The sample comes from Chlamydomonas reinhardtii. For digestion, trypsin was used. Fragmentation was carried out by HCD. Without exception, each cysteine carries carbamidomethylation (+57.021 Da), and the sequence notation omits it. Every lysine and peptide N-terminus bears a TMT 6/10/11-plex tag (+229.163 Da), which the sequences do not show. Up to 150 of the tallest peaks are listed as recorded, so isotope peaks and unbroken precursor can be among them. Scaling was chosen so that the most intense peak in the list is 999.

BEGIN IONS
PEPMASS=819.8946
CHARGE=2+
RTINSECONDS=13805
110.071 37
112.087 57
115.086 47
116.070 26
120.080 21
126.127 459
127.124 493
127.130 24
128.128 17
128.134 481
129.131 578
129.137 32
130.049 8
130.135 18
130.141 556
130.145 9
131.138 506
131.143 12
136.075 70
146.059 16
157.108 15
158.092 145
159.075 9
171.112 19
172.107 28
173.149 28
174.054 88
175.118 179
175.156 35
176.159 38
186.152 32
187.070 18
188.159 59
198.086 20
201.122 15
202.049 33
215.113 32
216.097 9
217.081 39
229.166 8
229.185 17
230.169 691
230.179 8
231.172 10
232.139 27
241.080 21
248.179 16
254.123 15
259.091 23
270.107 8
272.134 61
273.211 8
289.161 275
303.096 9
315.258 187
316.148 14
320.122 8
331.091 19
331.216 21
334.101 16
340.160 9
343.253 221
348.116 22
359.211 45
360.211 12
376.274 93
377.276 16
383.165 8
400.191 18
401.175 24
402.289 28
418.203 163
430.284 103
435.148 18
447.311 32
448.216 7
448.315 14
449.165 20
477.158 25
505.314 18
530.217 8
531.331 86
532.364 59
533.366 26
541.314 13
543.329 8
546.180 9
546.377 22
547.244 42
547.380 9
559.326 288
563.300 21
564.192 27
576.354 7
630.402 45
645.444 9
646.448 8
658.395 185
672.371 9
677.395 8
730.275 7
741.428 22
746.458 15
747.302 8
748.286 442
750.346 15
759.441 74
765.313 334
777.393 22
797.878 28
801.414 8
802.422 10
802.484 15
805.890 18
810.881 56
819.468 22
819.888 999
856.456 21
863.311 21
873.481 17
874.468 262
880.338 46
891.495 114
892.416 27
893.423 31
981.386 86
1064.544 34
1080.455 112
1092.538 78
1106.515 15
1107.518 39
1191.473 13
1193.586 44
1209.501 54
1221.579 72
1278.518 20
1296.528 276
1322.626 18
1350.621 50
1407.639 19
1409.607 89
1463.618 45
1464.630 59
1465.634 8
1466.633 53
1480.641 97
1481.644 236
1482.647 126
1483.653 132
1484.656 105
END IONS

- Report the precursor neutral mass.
  1637.775 Da, found by subtracting 1.00728 from the m/z and multiplying the difference by 2.

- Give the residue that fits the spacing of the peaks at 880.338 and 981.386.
  A gap of 101.048 fits threonine (T), residue mass 101.048.

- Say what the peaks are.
  175.118 (y1), 232.139 (y2), 289.161 (y3), 418.203 (y4), 547.244 (y5), 765.313 (y6), 880.338 (y7), 981.386 (y8), 1080.455 (y9), 1209.501 (y10), 1296.528 (y11), 343.253 (b1), 430.284 (b2), 559.326 (b3), 658.395 (b4), 759.441 (b5), 874.468 (b6), 1092.538 (b7), 1221.579 (b8), 1350.621 (b9), 1407.639 (b10), 157.108 (y1-H2O), 158.092 (y1-NH3), 215.113 (y2-NH3), 272.134 (y3-NH3), 400.191 (y4-H2O), 401.175 (y4-NH3), 530.217 (y5-NH3), 747.302 (y6-H2O), 748.286 (y6-NH3), 863.311 (y7-NH3), 1278.518 (y11-H2O), 541.314 (b3-H2O), 741.428 (b5-H2O), 856.456 (b6-H2O), 315.258 (a1), 402.289 (a2), 531.331 (a3), 630.402 (a4), 1064.544 (a7), 1193.586 (a8), 1322.626 (a9), 810.881 (prec-H2O++), 819.888 (prec++), 159.075 (int(EG-CO)), 187.070 (int(EG)), 201.122 (int(VT)), 217.081 (int(SE)), 241.080 (int(EE-H2O)), 259.091 (int(EE)), 316.148 (int(SEV)), 320.122 (int(W(diox)E-CO)), 334.101 (int(DW(diox))), 348.116 (int(W(diox)E)), 435.148 (int(TDW(diox))), 477.158 (int(W(diox)EE)), 564.192 (int(TDW(diox)E)), 112.087 (immonium R-NH3), 230.169 (tag ion), 126.127 (reporter), 127.124 (reporter), 127.130 (reporter), 128.128 (reporter), 128.134 (reporter), 129.131 (reporter), 129.137 (reporter), 130.135 (reporter), 130.141 (reporter), 130.145 (reporter), 131.138 (reporter), 131.143 (reporter), 231.172 (tag ion isotope)

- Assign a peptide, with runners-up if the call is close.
  LSEVTDW(diox)EEGGR (confidence 0.90)

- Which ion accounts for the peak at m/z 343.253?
  m/z 343.253: b1, the first residue (L), charge 1+.